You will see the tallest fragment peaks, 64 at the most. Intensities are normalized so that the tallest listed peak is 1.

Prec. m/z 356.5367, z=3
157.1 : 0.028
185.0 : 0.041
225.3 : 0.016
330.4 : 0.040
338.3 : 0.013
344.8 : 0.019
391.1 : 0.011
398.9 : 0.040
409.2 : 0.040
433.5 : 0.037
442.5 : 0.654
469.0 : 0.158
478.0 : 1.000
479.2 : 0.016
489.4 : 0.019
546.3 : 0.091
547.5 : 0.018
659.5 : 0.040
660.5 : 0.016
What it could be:
  IASHIGSNIR | 99%
Theoretical neutral mass: 1066.5883 Da | Matched intensity: 95% | From protein: RNA helicase (OsJ_05035, B9F1R2) | Residues: 1574-1583 | Measured neutral mass: 1066.588 Da | Residues the ladder does not order: G6-R10
Peak annotations:
185.0	b2
330.4	y6(2+)
398.9	y7(2+)
409.2	b4
433.5	y8-H2O(2+)
442.5	y8(2+)
469.0	y9-H2O(2+)
478.0	y9(2+)
546.3	y5
547.5	y5 isotope
659.5	y6
660.5	y6 isotope

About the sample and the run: The sample under study is from Oryza sativa. Digest: trypsin. The mass spectrometer was LTQ Orbitrap. The fragment scans are low resolution (about ±0.5 m/z).